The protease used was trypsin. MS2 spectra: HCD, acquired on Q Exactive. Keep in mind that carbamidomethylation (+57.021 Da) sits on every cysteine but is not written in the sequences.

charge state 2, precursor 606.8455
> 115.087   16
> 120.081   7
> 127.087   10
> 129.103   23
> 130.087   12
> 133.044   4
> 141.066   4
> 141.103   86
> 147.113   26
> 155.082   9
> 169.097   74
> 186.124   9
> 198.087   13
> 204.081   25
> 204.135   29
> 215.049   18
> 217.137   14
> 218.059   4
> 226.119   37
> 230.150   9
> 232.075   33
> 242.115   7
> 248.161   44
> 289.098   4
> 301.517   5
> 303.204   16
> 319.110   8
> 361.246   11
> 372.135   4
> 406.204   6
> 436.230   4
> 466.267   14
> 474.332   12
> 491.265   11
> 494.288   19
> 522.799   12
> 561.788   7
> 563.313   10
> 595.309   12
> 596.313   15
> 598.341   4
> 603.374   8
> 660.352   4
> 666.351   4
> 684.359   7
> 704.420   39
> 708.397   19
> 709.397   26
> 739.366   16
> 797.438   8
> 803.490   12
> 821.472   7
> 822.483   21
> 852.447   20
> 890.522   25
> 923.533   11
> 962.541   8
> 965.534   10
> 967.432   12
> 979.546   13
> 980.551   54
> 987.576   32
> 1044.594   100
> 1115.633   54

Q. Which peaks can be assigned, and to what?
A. 147.113 [y(1) +K]; 248.161 [y(2) +T]; 361.246 [y(3) +I]; 474.332 [y(4) +L]; 603.374 [y(5) +E]; 704.420 [y(6) +T]; 803.490 [y(7) +V]; 890.522 [y(8) +S]; 987.576 [y(9) +P]; 494.288 [y(9)++]; 1044.594 [y(10) +G]; 522.799 [y(10)++]; 1115.633 [y(11) +A]; 169.097 [b(2) +PA]; 226.119 [b(3) +G]; 739.366 [b(8)]; 852.447 [b(9) +L]; 965.534 [b(10) +I]; 129.103 [y(1)-H2O]; 130.087 [y(1)-NH3]; 230.150 [y(2)-H2O]; 491.265 [b(6)-H2O]; 141.103 [a(2)]; 127.087 [int(GP-CO)]; 155.082 [int(GP)]; 242.115 [int(GPS)]

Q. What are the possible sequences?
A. PAGPSVTELITK, probability 0.99

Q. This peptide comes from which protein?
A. Histone H1.01 (P08284, Gallus gallus), residues 36 to 47 (other genes whose proteins hold it: 9).

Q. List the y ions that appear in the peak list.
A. y1, y2, y3, y4, y5, y6, y7, y8, y9, y10 and y11.

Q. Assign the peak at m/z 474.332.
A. The signal at m/z 474.332 corresponds to y(4), namely the last 4 residues (LITK), charge 1+.